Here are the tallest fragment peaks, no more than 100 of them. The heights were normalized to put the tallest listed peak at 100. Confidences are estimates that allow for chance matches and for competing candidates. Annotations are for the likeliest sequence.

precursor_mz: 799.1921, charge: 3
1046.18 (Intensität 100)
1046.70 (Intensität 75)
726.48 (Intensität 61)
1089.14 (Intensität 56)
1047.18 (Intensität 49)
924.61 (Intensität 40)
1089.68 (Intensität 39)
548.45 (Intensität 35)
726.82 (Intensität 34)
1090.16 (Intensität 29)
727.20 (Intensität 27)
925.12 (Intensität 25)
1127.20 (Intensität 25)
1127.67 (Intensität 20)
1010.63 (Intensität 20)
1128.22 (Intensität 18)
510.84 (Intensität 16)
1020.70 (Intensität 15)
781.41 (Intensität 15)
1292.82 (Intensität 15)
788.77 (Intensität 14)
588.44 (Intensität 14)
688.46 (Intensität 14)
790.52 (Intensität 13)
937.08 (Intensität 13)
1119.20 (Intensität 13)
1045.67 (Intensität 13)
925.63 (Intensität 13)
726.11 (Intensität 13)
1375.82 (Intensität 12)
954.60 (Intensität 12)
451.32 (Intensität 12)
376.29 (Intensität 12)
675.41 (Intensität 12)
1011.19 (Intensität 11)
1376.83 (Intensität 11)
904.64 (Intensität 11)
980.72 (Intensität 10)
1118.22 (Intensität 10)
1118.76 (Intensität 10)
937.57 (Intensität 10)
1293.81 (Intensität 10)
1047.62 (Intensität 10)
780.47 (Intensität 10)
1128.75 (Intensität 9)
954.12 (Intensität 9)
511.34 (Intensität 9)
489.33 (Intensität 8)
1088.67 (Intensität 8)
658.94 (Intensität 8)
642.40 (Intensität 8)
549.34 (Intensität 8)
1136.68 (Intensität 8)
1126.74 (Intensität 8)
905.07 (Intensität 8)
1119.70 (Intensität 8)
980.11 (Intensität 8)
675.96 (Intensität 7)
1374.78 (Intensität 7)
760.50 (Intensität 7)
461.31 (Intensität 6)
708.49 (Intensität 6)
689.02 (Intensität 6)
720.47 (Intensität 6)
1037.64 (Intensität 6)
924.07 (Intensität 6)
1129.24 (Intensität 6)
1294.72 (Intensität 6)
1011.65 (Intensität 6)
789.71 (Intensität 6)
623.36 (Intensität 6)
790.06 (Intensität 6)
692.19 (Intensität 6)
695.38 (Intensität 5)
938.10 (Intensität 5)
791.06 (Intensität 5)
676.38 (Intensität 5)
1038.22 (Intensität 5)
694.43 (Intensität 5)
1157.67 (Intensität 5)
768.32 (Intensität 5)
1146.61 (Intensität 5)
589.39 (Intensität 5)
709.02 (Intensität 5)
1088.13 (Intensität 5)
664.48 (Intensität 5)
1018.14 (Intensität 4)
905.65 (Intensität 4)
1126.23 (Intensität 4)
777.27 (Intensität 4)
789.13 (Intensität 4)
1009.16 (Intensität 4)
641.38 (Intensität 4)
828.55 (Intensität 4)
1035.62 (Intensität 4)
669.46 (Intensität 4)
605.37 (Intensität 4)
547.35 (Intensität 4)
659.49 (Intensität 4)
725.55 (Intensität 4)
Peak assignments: y1 451.32, y2 548.45, y3 980.72, y7 1375.82, y7++ 688.46, y8++ 904.64, y9++ 954.60, y10++ 1010.63, b1 376.29, b2 489.33, b3 588.44, b4 1020.70, b4++ 510.84, b7++ 658.94, b8++ 708.49, b9++ 924.61, a2 461.31, y2 iso1 549.34, b3 iso1 589.39, y7 iso1 1376.83
Ranked matches:
* (itraq8)-ALVK(itraq8)PQAVK(itraq8)PK(itraq8) [highly likely]
Formula: C83[13C]28H195N27[15N]4O25; Matched intensity: 21%; Residues whose order the peaks leave open: P5-A7

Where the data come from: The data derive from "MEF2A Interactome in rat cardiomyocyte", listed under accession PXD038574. This sample is of Rattus norvegicus origin. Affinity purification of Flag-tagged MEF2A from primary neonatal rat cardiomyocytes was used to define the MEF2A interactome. Conditions of this sample: strain: Sprague Dawley; material: primary neonatal cardiomyocytes; treatment: anti-Flag immunoprecipitation; medium: DMEM/F12 with 10% fetal bovine serum; mixed conditions: 3 Flag-MEF2A transfected and 3 non-transfected control IPs. enzyme=trypsin. Acquisition details: instrument Orbitrap Fusion, fragmentation CID. The fragment scans are low resolution (about ±0.5 m/z).